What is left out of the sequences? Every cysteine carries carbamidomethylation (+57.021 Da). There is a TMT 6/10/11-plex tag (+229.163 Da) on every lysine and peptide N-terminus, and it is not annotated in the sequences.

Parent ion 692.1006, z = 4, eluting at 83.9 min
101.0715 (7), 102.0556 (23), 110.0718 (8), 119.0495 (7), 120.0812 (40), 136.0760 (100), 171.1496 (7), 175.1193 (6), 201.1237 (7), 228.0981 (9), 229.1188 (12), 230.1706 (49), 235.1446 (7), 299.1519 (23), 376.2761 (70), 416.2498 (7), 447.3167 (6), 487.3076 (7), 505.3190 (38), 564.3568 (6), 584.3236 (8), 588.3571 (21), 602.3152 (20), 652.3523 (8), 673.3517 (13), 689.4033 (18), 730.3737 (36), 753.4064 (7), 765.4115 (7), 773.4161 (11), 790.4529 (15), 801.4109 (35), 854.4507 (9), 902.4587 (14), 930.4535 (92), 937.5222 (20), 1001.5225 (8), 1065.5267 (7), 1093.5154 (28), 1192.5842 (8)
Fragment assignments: 376.2761 y1 +K; 505.3190 y2 +E; 652.3523 y3 +M[+15.9949]; 753.4064 y4 +T; 854.4507 y5 +T; 1001.5225 y6 +F; 416.2498 b1 +W; 602.3152 b3 +GE; 673.3517 b4 +A; 730.3737 b5 +G; 801.4109 b6 +A; 930.4535 b7 +E; 1093.5154 b8 +Y; 1192.5842 b9 +V; 487.3076 y2-H2O; 588.3571 y3-CH4SO; 689.4033 y4-CH4SO; 790.4529 y5-CH4SO; 937.5222 y6-CH4SO; 773.4161 a6; 902.4587 a7; 1065.5267 a8; 201.1237 int(VE-CO); 229.1188 int(VE); 102.0556 imm(E); 120.0812 imm(F); 136.0760 imm(Y); 230.1706 intact tag
Top hit: WGEAGAEYVVESTGVFTTM[+15.9949]EK
How sure: near certain
Runners-up: -
Modified residues: oxidation on M19
Monoisotopic mass: 2764.3671 Da
Cleavages seen: 14 of 20
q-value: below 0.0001
Residues the ladder does not order: G2-E3, V10-V15

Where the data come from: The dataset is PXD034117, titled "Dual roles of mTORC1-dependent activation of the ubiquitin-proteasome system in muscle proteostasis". Sample from Mus musculus. Recorded for this sample: material: skeletal muscle. Peptides were generated by digestion with trypsin. Mass spectrometer used: Q Exactive HF.